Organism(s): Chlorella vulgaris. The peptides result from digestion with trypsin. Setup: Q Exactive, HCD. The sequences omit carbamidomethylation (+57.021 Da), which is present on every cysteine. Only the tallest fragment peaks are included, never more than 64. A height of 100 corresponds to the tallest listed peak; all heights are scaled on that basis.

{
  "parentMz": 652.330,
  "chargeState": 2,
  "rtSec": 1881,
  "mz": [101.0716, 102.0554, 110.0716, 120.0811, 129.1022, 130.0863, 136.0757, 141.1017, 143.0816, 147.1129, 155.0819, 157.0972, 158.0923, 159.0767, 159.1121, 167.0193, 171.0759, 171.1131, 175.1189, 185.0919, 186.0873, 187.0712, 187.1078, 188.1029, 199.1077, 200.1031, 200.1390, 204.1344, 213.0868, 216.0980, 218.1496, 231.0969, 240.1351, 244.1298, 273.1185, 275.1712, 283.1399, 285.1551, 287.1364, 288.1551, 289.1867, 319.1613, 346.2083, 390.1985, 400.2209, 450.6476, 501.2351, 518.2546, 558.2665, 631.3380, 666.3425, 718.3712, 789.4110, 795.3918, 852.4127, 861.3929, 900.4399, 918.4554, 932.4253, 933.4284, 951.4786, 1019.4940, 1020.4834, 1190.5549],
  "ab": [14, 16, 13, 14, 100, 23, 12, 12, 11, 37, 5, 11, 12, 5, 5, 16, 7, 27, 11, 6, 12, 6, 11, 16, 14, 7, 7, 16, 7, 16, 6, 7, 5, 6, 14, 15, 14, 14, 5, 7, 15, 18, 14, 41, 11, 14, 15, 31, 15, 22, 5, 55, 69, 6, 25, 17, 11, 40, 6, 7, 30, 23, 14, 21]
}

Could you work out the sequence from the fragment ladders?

Precursor m/z 652.330 at 2+ works out to 1302.645 Da neutral mass.

y series, read from the C-terminus, beginning at water plus a proton (19.018):
y1 147.1129: +128.0951 = K
y3 319.1613: +172.0484 = a gap that may be D + G (this step gives no order)
y4 390.1985: +71.0372 = A
y5 518.2546: +128.0561 = Q
y6 631.3380: +113.0834 = L/I
y7 718.3712: +87.0332 = S
y8 789.4110: +71.0398 = A
y9 918.4554: +129.0444 = E
y10 1019.4940: +101.0386 = T
y12 1190.5549: +171.0609 = a gap that may be G + N (this step gives no order)
From the last y ion up to MH+: 113.10 = L/I

The b series goes from the N-terminus, and its starting value is a proton (1.007):
b2 171.1131: +170.1058 = a gap that may be A + V, or G + L/I (this step gives no order)
b3 285.1551: +114.0420 = N

From b 171.1131, y 1190.5549 and the neutral mass: 57.01 = G

Result: LGNTEASLQA(172.0484 Da)K, incomplete where a mass is shown. L is written for L/I.

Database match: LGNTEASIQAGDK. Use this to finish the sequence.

- GD: calculated 172.048, observed 172.0484
Calculated mass 1302.642 Da; observed 1302.645 Da.

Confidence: very strong, 99%
Annotated peaks: immonium Q 101.0716, immonium E 102.0554, y1-H2O 129.1022, y1-NH3 130.0863, y1 147.1129, int(AS) 159.0767, b2 171.1131, int(NT-CO) 188.1029, int(QA) 200.1031, int(TE-H2O) 213.0868, int(NT) 216.0980, int(TE) 231.0969, y2-H2O 244.1298, int(GNT) 273.1185, b3 285.1551, y3 319.1613, y4 390.1985, int(ASIQ) 400.2209, y5-NH3 501.2351, y5 518.2546, y11-H2O²⁺ 558.2665, y6 631.3380, y7 718.3712, y8 789.4110, y9-H2O 900.4399, y9 918.4554, y10 1019.4940, y12 1190.5549